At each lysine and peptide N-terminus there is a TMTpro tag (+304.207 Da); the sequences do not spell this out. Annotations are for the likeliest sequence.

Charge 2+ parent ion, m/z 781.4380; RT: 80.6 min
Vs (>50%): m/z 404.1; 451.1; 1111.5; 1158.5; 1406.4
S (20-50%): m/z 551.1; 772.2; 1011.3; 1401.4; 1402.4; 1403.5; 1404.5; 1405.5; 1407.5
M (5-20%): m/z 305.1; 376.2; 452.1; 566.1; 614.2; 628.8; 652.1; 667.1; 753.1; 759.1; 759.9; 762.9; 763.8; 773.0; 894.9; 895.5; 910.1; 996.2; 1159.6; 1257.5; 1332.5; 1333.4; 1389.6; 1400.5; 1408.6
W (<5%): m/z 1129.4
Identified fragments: 376.2 a1, 404.1 b1, 451.1 y1, 452.1 y1 iso1, 551.1 b2, 566.1 y2, 652.1 b3, 667.1 y3, 772.2 precursor-18^2+, 895.5 b5, 910.1 y5, 996.2 b6, 1011.3 y6, 1111.5 b7, 1158.5 y7, 1159.6 y7 iso1
Best hit: VFTENTDK [98%]
Elemental formula: C57[13C]14H114N12[15N]4O22; Calculated monoisotopic mass: 1560.8645 Da; Error: -1.9 ppm; Matched intensity: 54%; Observed mass: 1560.861 Da

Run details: The biological material was derived from Bacillus phage SPO1. Protease: trypsin. Instrument = Orbitrap Eclipse; fragmentation = CID. Fragment masses are of low resolution, good to about 0.5 m/z.